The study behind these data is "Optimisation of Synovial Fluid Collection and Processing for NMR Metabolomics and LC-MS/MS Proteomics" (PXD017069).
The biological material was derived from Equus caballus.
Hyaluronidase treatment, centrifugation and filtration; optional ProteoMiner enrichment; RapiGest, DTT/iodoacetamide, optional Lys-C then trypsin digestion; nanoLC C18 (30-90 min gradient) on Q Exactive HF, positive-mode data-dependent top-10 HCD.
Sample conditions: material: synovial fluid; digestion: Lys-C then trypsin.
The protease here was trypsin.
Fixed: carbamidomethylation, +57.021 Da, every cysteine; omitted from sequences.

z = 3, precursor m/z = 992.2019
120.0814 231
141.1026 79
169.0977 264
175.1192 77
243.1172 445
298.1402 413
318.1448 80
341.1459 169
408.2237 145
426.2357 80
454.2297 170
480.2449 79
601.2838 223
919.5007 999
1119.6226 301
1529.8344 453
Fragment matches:
y1 +R	175.12
y9	919.50
y11 +SI	1119.62
y15	1529.83
b5	601.28
b3-18	341.15
b4-18	454.23
internal PA-28	141.10
internal PA	169.10
internal PAE	298.14
imm. F	120.08
Candidate: EQTIEIPSITFSVPAEISIPSFGALTAR - 0.60
Measured neutral mass: 2973.584 Da